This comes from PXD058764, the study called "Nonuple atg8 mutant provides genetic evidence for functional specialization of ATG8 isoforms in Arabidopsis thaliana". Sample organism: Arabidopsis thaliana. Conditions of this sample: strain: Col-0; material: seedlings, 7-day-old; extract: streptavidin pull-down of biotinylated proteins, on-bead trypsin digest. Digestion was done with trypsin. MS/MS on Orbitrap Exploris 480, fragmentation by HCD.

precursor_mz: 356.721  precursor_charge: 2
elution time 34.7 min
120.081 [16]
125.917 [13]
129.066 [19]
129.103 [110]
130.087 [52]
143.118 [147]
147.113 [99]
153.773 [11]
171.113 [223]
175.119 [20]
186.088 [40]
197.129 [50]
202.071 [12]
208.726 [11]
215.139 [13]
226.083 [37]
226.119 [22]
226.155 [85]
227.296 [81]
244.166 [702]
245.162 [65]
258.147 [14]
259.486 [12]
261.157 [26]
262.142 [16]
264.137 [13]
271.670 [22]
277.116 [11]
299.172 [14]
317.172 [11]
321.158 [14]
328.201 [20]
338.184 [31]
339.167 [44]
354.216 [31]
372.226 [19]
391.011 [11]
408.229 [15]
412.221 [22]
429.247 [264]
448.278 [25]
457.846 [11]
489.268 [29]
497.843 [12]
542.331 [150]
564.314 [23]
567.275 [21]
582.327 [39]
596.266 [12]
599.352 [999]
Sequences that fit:
  IGIGQPK, probability 0.99
Chemical formula: C32H57N9O9; Share of listed intensity explained: 81%; Bonds covered: 6 of 6; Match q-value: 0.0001; Precursor neutral mass: 711.427 Da; Residues whose order the peaks leave open: none
Identified fragments: 129.103 y_1-18, 130.087 y_1-17, 143.118 a_2, 147.113 y_1, 171.113 b_2, 186.088 internal GQ, 226.119 internal QP, 226.155 y_2-18, 244.166 y_2, 271.670 y_5^2+, 299.172 internal IGQ, 354.216 y_3-18, 372.226 y_3, 412.221 y_4-17, 429.247 y_4, 542.331 y_5, 582.327 y_6-17, 599.352 y_6